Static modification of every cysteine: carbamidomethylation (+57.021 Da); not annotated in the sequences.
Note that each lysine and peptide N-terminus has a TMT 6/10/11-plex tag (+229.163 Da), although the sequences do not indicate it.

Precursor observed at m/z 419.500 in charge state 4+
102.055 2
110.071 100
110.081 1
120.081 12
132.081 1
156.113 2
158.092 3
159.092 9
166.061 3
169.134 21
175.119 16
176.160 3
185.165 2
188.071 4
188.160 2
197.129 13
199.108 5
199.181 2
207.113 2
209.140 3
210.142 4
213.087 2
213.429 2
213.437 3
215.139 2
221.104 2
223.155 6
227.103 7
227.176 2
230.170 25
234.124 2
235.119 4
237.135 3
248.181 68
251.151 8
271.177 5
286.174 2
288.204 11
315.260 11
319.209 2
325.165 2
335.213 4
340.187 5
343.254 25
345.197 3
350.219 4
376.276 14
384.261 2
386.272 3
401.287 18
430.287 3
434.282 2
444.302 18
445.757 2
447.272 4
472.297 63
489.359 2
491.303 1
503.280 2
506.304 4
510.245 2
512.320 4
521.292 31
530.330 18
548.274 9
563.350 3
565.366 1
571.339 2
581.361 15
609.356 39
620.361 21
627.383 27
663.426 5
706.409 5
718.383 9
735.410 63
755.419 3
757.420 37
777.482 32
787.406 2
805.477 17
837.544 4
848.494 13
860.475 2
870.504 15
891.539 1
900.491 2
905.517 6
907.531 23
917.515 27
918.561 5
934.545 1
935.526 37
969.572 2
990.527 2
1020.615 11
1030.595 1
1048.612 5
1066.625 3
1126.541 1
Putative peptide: RHPDLSIPELLR
Posterior probability: 99%
Modifications: only the fixed ones
Formula: C72[13C]4H128N21[15N]O20
Share of listed intensity explained: 40%
Backbone bonds with an ion: 9 of 11
Taxon: Homo sapiens
Stretches of unproven order: H2-D4
Explained peaks:
* 102.055 = imm E
* 110.071 = imm H
* 158.092 = y1-NH3
* 175.119 = y1
* 230.170 = whole tag
* 271.177 = y2-NH3
* 288.204 = y2
* 340.187 = int. IPE
* 384.261 = y3-NH3
* 386.272 = b1
* 401.287 = y3
* 506.304 = b2-NH3
* 512.320 = y4-H2O
* 530.330 = y4
* 627.383 = y5
* 718.383 = b4-NH3
* 735.410 = b4
* 848.494 = b5
* 907.531 = a6
* 917.515 = b6-H2O
* 935.526 = b6
* 1020.615 = a7
* 1030.595 = b7-H2O
* 1048.612 = b7

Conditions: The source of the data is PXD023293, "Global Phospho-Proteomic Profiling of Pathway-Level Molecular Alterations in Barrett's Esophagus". Material from Homo sapiens was analysed. Digestion: trypsin. MS instrument: Q Exactive HF-X. These are deconvoluted peaks, so an ion of higher charge, the precursor included, can appear at its 1+ m/z.